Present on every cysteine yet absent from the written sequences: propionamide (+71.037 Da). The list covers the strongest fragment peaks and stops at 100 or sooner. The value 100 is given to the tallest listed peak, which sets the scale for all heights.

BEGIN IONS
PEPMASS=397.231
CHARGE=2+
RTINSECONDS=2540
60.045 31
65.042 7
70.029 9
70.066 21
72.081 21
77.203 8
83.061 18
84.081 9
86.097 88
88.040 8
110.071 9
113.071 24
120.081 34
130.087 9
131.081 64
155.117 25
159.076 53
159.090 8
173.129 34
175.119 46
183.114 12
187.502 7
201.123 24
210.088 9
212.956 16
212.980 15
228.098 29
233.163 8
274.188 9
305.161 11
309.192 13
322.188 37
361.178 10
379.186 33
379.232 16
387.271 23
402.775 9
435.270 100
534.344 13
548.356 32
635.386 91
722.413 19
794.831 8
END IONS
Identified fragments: y1 = 175.119 | y2 = 322.188 | y3 = 435.270 | y4 = 548.356 | y5 = 635.386 | y6 = 722.413 | b2 = 159.076 | y2-NH3 = 305.161 | y5-H2O++ = 309.192 | b3-H2O = 228.098 | a2 = 131.081 | SL-CO internal = 173.129 | SL-H2O internal = 183.114 | SL internal = 201.123 | imm S = 60.045 | imm L/I = 86.097 | imm F = 120.081
Peptide: ASSLLFR
Match confidence: 99%
Modifications: none | Formula: C36H60N10O10 | Bond coverage: 6 of 6 | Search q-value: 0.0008 | Source protein: ATP-binding cassette sub-family C member 6 (ABCC6, G5E626) | Taxon: Bos taurus | Measured neutral mass: 792.447 Da

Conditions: Sample organism: Bos taurus. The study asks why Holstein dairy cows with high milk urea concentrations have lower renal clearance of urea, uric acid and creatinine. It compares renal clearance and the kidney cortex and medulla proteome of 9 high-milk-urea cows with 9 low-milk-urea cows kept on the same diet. The sample: strain: German Holstein; material: kidney cortex and medulla; medium: total mixed ration, 15% crude protein. Protein digestion was performed with trypsin. The mass spectrometer was Q Exactive HF.